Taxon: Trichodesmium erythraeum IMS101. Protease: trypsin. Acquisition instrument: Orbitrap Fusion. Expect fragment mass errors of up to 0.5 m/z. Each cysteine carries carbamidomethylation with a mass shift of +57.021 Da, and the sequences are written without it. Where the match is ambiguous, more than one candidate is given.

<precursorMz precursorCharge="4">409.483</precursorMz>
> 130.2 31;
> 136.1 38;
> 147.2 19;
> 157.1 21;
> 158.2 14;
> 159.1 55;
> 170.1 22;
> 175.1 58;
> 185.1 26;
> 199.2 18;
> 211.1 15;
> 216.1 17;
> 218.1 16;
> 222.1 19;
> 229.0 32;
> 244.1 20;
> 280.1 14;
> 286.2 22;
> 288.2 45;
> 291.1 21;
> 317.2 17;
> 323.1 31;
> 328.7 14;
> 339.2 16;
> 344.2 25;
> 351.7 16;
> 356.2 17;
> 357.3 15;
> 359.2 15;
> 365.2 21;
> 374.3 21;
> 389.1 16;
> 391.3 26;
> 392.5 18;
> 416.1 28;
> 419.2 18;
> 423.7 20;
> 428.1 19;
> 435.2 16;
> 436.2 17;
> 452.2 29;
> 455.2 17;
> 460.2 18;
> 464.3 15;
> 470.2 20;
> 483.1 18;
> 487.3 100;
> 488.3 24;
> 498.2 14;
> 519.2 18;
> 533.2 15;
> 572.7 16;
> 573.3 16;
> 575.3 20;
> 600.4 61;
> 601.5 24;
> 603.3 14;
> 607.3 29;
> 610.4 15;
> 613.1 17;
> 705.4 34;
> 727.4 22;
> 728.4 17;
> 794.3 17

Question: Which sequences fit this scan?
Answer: LANHLGNWELALKR
Match confidence: 99%
Competing matches: none close

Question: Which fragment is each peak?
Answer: y4 = 487.3, y5 = 600.4, y1 = 175.1, W immonium = 159.1, b2 = 185.1, y4 iso1 = 488.3, y5 iso1 = 601.5, y2-NH3 = 286.2, a2 or y1-H2O = 157.1, b4-NH3 = 419.2, b4 = 436.2, b11^2 = 610.4

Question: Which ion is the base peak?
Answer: The signal at m/z 487.3 is annotated y4: the last 4 residues (ALKR), charge 1+.

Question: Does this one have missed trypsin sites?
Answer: It contains 1, located after K13.